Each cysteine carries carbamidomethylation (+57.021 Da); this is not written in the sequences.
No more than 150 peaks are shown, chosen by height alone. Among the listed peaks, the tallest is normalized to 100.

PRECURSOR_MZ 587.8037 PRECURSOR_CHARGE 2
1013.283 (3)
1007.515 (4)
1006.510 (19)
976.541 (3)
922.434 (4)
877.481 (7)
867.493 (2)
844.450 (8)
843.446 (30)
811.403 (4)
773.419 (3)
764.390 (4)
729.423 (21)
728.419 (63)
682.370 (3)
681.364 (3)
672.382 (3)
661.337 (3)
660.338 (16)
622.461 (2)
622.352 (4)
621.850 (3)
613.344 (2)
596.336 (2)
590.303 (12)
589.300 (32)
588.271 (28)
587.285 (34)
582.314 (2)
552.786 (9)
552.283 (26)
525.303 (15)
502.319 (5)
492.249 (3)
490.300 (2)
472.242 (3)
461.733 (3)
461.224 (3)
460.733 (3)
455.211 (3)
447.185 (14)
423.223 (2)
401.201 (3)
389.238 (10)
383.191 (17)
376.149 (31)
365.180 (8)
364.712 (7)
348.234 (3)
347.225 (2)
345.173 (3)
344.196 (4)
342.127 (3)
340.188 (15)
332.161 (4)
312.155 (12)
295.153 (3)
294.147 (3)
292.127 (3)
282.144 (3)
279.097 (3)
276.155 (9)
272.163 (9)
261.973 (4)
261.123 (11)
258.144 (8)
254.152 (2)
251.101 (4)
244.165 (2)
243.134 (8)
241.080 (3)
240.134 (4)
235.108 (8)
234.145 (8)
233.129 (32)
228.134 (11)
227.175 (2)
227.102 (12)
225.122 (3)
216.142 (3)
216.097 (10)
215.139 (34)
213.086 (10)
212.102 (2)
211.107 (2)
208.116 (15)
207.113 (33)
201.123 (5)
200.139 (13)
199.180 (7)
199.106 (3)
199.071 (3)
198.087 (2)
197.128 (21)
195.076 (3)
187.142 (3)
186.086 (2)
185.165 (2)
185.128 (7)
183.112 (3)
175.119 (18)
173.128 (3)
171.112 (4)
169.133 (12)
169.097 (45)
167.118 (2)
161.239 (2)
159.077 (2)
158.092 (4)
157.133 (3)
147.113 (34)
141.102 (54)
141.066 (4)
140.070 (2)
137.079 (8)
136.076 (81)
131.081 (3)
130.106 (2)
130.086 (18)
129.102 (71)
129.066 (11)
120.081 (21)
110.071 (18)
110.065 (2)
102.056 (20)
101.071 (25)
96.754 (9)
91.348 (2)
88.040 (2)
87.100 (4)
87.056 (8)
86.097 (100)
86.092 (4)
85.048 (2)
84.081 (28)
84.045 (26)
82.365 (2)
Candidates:
- APYDPEIIEK | firm
Theoretical neutral mass: 1173.5918 Da
Mass error: +0.9 ppm
Matched intensity: 60%
Bonds covered: 8 of 9
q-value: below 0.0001
Protein: RNA helicase aquarius (TRIADDRAFT_30088, B3S6F3)
Observed mass: 1173.593 Da
Order not fixed by the main ion series: P5-E6
Assigned peaks:
84.05	imm. E-H2O
84.08	imm. K-NH3
85.05	imm. E-H2O isotope
86.10	imm. L/I
87.10	imm. L/I isotope
88.04	imm. D
102.06	imm. E
129.10	y1-H2O
130.09	y1-NH3
130.11	y1-H2O isotope
136.08	imm. Y
137.08	imm. Y isotope
141.10	a2
147.11	y1
169.10	b2
199.11	int PE-CO
199.18	int II-CO
213.09	int DP
215.14	int EI-CO
216.14	int EI-CO isotope
225.12	int EI-H2O
227.10	int PE
227.18	int II
233.13	int PY-CO
243.13	int EI
251.10	int YD-CO
258.14	y2-H2O
261.12	int PY
276.16	y2
279.10	int YD
332.16	b3
340.19	int PEI
342.13	int DPE
364.71	y6 2+
376.15	int PYD
389.24	y3
447.19	b4
455.21	int DPEI
502.32	y4
552.28	y9 2+
552.79	y9 2+ isotope
582.31	int PEIIE
728.42	y6
729.42	y6 isotope
843.45	y7
844.45	y7 isotope
1006.51	y8
1007.52	y8 isotope

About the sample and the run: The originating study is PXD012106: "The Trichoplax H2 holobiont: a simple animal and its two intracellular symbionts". Source organism: Trichoplax sp. H2. Sample details: material: whole animals. The digestion used trypsin. The measurements used Q Exactive as the mass spectrometer and HCD for fragmentation.